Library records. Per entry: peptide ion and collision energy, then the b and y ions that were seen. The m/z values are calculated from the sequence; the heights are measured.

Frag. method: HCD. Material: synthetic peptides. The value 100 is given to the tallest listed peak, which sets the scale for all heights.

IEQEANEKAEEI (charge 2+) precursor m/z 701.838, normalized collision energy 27
243.1339 (100) = b2
571.7698 (67) = b10 2+
1142.5323 (50) = b10
1032.4844 (44) = y9
903.4418 (43) = y8
1160.5430 (35) = y10
636.2911 (35) = b11 2+
580.7751 (31) = y10 2+
832.4047 (29) = y7
371.1925 (26) = b3
1271.5750 (24) = b11
132.1019 (18) = y1
1013.4898 (17) = b9
589.3192 (17) = y5
261.1445 (16) = y2
500.2351 (15) = b4
718.3618 (14) = y6
1289.5856 (12) = y11
814.3577 (12) = b7
571.2722 (10) = b5
645.2964 (7) = y11 2+
685.3151 (5) = b6
942.4527 (5) = b8
507.2485 (5) = b9 2+
390.1871 (4) = y3
461.2242 (3) = y4

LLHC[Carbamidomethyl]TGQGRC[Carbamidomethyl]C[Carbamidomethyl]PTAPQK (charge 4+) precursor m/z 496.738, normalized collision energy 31
372.2242 (100) = y3
672.2919 (59) = b11 2+
443.2613 (49) = y4
147.1128 (39) = y1
587.7764 (32) = y10 2+
624.2872 (30) = y16 3+
544.3090 (28) = y5
586.5925 (24) = y15 3+
186.6157 (22) = y3 2+
641.3617 (17) = y6
364.2343 (17) = b3
592.2766 (15) = b10 2+
680.3165 (14) = y12 2+
651.8057 (14) = y11 2+
321.1845 (13) = y6 2+
682.3341 (13) = b6
275.1714 (9) = y2

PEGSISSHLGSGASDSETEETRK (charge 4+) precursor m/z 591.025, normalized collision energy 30
590.7833 (100) = b13 2+
727.3237 (23) = y14 2+
712.3331 (23) = y21 3+
398.1852 (14) = b8 2+
763.3945 (12) = y6
227.1026 (11) = b2
783.8657 (11) = y15 2+
755.3473 (10) = y22 3+
691.8127 (9) = b15 2+
454.7273 (9) = b9 2+
662.3468 (9) = y5
382.2009 (9) = y6 2+
533.3042 (8) = y4
147.1128 (7) = y1
693.3259 (6) = y20 3+
490.2382 (6) = y8 2+
795.3632 (6) = b8
404.2616 (5) = y3
626.6205 (5) = y18 3+
284.1241 (5) = b3
852.3952 (4) = y16 2+
568.5992 (3) = y16 3+
446.7222 (3) = y7 2+
634.2993 (3) = b14 2+
571.2722 (3) = b6
483.2380 (3) = b10 2+
547.7516 (2) = y9 2+
331.6770 (2) = y5 2+

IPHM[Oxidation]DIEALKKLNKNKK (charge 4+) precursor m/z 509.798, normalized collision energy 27
641.6996 (100) = y16 3+
609.3488 (74) = y15 3+
592.8955 (48) = y10 2+
657.4168 (41) = y11 2+
395.5994 (25) = y10 3+
476.3083 (19) = y12 3+
147.1128 (19) = y1
211.1441 (17) = b2
610.2654 (17) = b5
630.6925 (16) = b16 3+
557.3770 (16) = y9 2+
500.8349 (12) = y8 2+
305.6363 (12) = b5 2+
426.6996 (8) = b7 2+
563.6624 (7) = y14 3+
362.1783 (5) = b6 2+
723.3494 (5) = b6
438.6136 (5) = y11 3+
852.3920 (4) = b7
844.9900 (4) = y14 2+
371.9204 (4) = y9 3+
389.2507 (4) = y3
744.4727 (3) = y6
517.3456 (2) = y4
923.4291 (2) = b8
771.4723 (2) = y13 2+
713.9589 (2) = y12 2+
872.5676 (2) = y7
275.2078 (2) = y2
462.2182 (2) = b8 2+
372.7400 (1) = y6 2+
514.6506 (1) = y13 3+

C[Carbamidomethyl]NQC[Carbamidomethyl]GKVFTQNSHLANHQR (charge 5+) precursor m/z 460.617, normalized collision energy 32
625.3165 (100) = y5
175.1190 (88) = y1
653.3240 (69) = y11 2+
538.7709 (55) = y9 2+
738.4006 (52) = y6
438.2334 (46) = y7 2+
303.1775 (45) = y2
726.8582 (41) = y12 2+
602.8001 (33) = y10 2+
481.7494 (33) = y8 2+
275.0808 (30) = b2
440.2365 (30) = y3
554.2794 (29) = y4
220.6219 (27) = y3 2+
369.7039 (20) = y6 2+
435.8851 (9) = y11 3+
962.4915 (9) = y8
403.1394 (7) = b3
313.1619 (6) = y5 2+